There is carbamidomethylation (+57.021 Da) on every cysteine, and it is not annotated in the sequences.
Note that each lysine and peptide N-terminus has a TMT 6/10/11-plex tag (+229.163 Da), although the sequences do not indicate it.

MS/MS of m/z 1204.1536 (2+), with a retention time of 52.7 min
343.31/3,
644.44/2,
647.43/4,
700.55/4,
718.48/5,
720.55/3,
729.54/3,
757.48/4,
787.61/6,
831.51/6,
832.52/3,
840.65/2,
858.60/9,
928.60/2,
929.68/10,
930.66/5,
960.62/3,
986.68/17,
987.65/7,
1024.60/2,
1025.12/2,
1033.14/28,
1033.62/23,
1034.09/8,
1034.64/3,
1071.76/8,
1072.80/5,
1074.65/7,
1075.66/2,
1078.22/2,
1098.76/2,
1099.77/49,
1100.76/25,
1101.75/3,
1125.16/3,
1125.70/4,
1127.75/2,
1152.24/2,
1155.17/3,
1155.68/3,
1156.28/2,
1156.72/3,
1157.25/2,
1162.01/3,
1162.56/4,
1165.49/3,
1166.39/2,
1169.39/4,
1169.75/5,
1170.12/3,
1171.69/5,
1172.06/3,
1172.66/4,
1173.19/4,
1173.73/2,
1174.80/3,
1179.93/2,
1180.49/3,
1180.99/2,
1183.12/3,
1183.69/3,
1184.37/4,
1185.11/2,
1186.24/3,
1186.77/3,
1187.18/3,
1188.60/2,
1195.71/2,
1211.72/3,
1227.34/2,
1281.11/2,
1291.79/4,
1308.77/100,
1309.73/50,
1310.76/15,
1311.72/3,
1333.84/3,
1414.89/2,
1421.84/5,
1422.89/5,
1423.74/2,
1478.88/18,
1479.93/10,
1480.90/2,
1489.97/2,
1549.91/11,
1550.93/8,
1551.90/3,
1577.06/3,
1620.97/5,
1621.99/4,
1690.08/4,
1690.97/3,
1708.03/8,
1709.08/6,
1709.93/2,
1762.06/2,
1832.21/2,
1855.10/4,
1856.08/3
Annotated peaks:
1308.77: y_11
1309.73: y_11 M+1
1099.77: b_9
1033.14: y_19++
1100.76: b_9 M+1
1478.88: y_13
986.68: b_8
1549.91: y_14
929.68: b_7
1479.93: y_13 M+1
858.60: b_6
1071.76: a_9
1550.93: y_14 M+1
1708.03: y_16
1074.65: y_9
987.65: b_8 M+1
1709.08: y_16 M+1
787.61: b_5
831.51: y_7
1421.84: y_12
718.48: y_6
1620.97: y_15
1422.89: y_12 M+1
930.66: b_7 M+1
1855.10: y_17
700.55: b_4
1291.79: y_11-NH3
1690.08: b_14
1621.99: y_15 M+1
647.43: y_5
1856.08: y_17 M+1
1211.72: y_10
1333.84: b_11
343.31: b_1
1577.06: b_13
960.62: y_8
832.52: y_7 M+1
840.65: b_6-H2O
1832.21: b_16
1075.66: y_9 M+1
Sequence: IPIFSAAGLPHNEIAAQICR
ID confidence: 99%
Modifications: only the fixed ones
Formula: C105[13C]4H176N29[15N]O29S
Mass error: -4.9 ppm
Backbone bonds with an ion: 15 of 19
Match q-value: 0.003
Neutral mass: 2406.293 Da
Order taken from the database: P2-I3, Q17-R20

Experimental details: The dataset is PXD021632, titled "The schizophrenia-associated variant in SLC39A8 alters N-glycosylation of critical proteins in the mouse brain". Sample species: Mus musculus. Sample conditions: material: cerebral cortex; time: adult; extract: N-glycopeptides (HILIC and multi-lectin enrichment, PNGase F deglycosylated); fraction: 15. Enzyme: trypsin. Measured on Orbitrap Fusion Lumos (CID). Fragment tolerance: 0.5 m/z.